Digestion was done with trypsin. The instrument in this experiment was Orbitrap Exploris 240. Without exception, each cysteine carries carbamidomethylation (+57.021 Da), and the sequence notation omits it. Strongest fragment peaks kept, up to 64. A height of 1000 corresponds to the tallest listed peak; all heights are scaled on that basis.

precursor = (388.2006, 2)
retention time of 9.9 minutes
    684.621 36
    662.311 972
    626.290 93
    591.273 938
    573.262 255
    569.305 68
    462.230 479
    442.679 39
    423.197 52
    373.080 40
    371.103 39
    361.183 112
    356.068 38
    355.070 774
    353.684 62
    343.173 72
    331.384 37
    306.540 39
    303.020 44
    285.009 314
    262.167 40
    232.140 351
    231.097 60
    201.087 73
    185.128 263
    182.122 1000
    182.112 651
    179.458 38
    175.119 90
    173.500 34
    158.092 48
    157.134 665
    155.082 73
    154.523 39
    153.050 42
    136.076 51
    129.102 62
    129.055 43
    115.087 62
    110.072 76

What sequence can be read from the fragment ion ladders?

Given a precursor m/z of 388.2006 and a charge of 2+, the neutral mass equals 774.387 Da.

Reading from the C-terminal end, the y series starts at water plus a proton (19.018):
y1 175.119: +156.101 = R
y2 232.140: +57.021 = G
y3 361.183: +129.043 = E
y4 462.230: +101.047 = T
y5 591.273: +129.043 = E
y6 662.311: +71.038 = A
Step from the last y ion to MH+: 113.08 = L/I

LAETEGR is the matched peptide, and its calculated mass is 774.387 Da. The steps do not tell L from I, so the letters chosen there are not shown by the ladders.

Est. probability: 99%
Fragment annotation:
y(1)+	175.119
y(2)+	232.140
y(3)+	361.183
y(4)+	462.230
y(5)+	591.273
y(6)+	662.311
b(2)+	185.128
y(1)-NH3+	158.092
y(3)-H2O+	343.173
y(5)-H2O+	573.262
a(2)+	157.134
int(AE)	201.087
int(ET)	231.097